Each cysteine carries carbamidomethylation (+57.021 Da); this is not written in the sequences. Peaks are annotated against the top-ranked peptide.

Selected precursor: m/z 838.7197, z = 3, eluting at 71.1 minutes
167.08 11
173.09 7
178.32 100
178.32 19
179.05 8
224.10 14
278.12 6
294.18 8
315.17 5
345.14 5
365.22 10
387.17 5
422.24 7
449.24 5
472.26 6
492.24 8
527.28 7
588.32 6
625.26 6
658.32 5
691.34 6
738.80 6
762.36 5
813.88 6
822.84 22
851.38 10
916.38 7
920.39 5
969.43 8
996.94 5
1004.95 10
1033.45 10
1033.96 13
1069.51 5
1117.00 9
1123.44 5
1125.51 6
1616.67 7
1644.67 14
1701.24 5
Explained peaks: {"294.18": "int. PPV", "365.22": "int. APPV", "422.24": "int. PPVAG", "449.24": "y4", "738.80": "b11(2+)", "822.84": "b13(2+)", "969.43": "b16(2+)", "1004.95": "b17(2+)", "1033.45": "b18(2+)", "1033.96": "b18(2+) isotope", "1117.00": "b20-NH3(2+)", "1125.51": "b20(2+)", "1644.67": "b13"}
Possible identities:
  ERKCCVECPPCPAPPVAGPSVF: 0.90
Theoretical neutral mass: 2513.1324 Da
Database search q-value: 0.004
Species: Homo sapiens
Measured neutral mass: 2513.137 Da
Specificity: one end was not made by the enzyme

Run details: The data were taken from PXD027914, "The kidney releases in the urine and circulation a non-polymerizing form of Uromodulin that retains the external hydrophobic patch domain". The material is from Homo sapiens. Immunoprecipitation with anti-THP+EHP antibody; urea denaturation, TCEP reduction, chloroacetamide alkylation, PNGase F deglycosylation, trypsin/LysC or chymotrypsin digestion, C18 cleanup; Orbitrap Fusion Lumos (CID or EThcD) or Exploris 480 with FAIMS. Sample conditions: method: Orbitrap Fusion Lumos, chymotrypsin digest, EThcD. Digestion enzyme: chymotrypsin. Fragmentation used: HCD.